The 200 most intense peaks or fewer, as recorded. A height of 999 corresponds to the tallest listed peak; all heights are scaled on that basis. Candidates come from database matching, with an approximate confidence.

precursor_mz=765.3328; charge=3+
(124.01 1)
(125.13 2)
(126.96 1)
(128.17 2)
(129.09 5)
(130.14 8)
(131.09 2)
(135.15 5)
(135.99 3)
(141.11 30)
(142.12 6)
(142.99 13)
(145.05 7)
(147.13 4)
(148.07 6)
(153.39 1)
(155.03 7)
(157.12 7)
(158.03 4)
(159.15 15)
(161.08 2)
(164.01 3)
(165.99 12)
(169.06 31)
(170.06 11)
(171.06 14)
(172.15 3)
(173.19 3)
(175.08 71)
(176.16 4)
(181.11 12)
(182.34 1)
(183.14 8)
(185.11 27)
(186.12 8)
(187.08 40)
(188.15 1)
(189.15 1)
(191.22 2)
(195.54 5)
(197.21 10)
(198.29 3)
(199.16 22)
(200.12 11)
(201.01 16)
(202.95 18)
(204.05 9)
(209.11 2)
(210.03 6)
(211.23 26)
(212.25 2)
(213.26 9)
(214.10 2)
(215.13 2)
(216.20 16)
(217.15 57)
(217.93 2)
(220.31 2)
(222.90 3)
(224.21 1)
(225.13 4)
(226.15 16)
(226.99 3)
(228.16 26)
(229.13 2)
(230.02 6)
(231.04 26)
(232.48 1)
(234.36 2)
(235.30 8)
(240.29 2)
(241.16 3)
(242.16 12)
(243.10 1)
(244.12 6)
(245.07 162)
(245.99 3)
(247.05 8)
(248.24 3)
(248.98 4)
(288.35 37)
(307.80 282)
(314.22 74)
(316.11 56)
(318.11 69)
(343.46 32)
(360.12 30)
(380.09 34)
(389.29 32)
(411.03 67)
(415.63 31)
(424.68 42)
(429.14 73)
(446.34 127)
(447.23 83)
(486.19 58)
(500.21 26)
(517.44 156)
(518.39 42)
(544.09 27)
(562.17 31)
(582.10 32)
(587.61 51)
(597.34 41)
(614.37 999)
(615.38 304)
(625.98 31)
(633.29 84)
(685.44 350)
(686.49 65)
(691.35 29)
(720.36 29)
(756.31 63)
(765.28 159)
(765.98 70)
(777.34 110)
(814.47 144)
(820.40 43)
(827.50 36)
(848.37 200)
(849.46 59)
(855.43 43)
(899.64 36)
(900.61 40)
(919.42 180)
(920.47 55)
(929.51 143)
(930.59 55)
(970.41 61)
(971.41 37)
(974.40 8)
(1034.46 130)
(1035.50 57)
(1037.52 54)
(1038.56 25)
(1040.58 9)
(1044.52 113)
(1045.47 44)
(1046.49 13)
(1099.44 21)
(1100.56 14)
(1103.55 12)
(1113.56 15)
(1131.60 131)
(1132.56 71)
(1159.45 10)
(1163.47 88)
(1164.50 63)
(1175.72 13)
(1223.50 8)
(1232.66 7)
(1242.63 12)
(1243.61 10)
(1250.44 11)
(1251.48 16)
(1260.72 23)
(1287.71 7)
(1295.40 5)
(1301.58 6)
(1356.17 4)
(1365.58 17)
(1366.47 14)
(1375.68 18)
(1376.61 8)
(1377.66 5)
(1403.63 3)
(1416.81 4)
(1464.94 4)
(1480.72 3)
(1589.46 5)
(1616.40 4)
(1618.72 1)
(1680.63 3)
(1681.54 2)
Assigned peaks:
- y1, 175.08
- y2, 288.35
- y3, 389.29
- y4, 446.34
- y5, 517.44
- y6, 614.37
- y6 2+, 307.80
- y7, 685.44
- y8, 814.47
- y9, 929.51
- y10, 1044.52
- y11, 1131.60
- y12, 1260.72
- b2, 228.16
- b4, 486.19
- b5, 633.29
- b6, 720.36
- b7, 777.34
- b8, 848.37
- b8 2+, 424.68
- b9, 919.42
- b10, 1034.46
- b11, 1163.47
- b12 2+, 625.98
- y6-NH3, 597.34
- b2-NH3, 211.23
- a8, 820.40
- y5 isotope, 518.39
- y6 isotope, 615.38
- y7 isotope, 686.49
- b8 isotope, 849.46
- b9 isotope, 920.47
- y9 isotope, 930.59
- b10 isotope, 1035.50
- y10 isotope, 1045.47
- y11 isotope, 1132.56
- b11 isotope, 1164.50
Candidates:
  AREEM[Oxidation]SGAADESDDEAPAGTIR | 0.99
Elemental formula: C89H144N28O41S | Monoisotopic mass: 2292.9764 Da | Mass error: +0.1 ppm | Matched intensity: 65% | Cleavages seen: 19 of 21 | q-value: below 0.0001 | Protein match: Fatty acid synthase (MSMEI_4637, I7GCU8) | Protein positions: 2412-2433 | Protein's organism: Mycolicibacterium smegmatis | Measured neutral mass: 2292.977 Da | Residues whose order the peaks leave open: A1-R2

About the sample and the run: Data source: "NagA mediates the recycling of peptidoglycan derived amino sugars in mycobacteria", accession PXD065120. The sample was obtained from Mycolicibacterium smegmatis. Sample conditions: material: whole cells; medium: Middlebrook 7H9; time: mid-exponential phase (OD600 0.8); genotype: nagA deletion mutant. Digestion enzyme: trypsin. The peptides were measured on Orbitrap Fusion. The fragment scans are low resolution (about ±0.5 m/z).